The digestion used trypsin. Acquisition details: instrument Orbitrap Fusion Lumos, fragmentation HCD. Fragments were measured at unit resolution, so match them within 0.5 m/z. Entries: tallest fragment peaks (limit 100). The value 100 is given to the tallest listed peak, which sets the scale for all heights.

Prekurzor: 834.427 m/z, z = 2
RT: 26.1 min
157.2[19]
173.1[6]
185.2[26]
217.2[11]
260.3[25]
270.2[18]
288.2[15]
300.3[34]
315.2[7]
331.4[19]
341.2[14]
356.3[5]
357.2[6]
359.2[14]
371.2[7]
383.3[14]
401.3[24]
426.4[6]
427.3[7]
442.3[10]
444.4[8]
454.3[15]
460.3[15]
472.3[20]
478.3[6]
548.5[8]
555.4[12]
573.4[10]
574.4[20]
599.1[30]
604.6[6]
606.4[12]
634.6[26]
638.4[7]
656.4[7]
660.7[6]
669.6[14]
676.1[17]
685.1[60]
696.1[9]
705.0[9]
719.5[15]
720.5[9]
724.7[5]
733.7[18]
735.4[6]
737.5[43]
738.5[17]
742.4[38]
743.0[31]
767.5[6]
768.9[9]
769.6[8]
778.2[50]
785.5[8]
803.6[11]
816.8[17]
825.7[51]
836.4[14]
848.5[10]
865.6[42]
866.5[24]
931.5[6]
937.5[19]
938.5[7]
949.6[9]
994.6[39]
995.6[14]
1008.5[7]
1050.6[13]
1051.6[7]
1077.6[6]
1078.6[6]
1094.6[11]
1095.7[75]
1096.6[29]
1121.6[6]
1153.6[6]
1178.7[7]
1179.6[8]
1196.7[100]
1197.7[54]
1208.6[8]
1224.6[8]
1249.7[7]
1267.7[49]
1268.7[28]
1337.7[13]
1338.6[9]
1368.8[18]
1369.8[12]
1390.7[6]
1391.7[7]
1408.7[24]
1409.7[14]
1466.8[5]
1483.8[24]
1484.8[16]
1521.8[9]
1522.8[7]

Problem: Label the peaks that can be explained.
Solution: 260.3 is y(2), 331.4 is y(3), 460.3 is y(4), 574.4 is y(5), 737.5 is y(6), 865.6 is y(7), 994.6 is y(8), 1095.7 is y(9), 548.5 is y(9) 2+, 1196.7 is y(10), 599.1 is y(10) 2+, 1267.7 is y(11), 634.6 is y(11) 2+, 1368.8 is y(12), 685.1 is y(12) 2+, 1483.8 is y(13), 742.4 is y(13) 2+, 778.2 is y(14) 2+, 185.2 is b(2), 300.3 is b(3), 401.3 is b(4), 472.3 is b(5), 573.4 is b(6), 803.6 is b(8), 931.5 is b(9), 1094.6 is b(10), 1208.6 is b(11), 1337.7 is b(12), 669.6 is b(12) 2+, 1408.7 is b(13), 705.0 is b(13) 2+, 1521.8 is b(14), 442.3 is y(4)-H2O, 719.5 is y(6)-H2O, 848.5 is y(7)-NH3, 1178.7 is y(10)-H2O, 1179.6 is y(10)-NH3, 1249.7 is y(11)-H2O, 1466.8 is y(13)-NH3, 383.3 is b(4)-H2O, 454.3 is b(5)-H2O, 555.4 is b(6)-H2O, 656.4 is b(7)-H2O, 785.5 is b(8)-H2O, 1390.7 is b(13)-H2O, 1391.7 is b(13)-NH3, 157.2 is a(2), 444.4 is a(5), 825.7 is p-H2O 2+, 738.5 is y(6) isotope, 866.5 is y(7) isotope, 995.6 is y(8) isotope, 1096.6 is y(9) isotope, 1197.7 is y(10) isotope, 1268.7 is y(11) isotope, 1338.6 is b(12) isotope, 1369.8 is y(12) isotope, 1409.7 is b(13) isotope, 1484.8 is y(13) isotope, 1522.8 is b(14) isotope

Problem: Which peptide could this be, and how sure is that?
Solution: LADTATTEKYNEAIK
Confidence: 99%
Close rivals: none found

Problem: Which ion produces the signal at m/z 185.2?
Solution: The signal at m/z 185.2 is annotated b(2): the first 2 residues (LA), charge 1+.

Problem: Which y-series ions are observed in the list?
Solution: y2, y3, y4, y5, y6, y7, y8, y9, y10, y11, y12, y13 and y14.

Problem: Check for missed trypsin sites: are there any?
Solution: 1, namely after K9.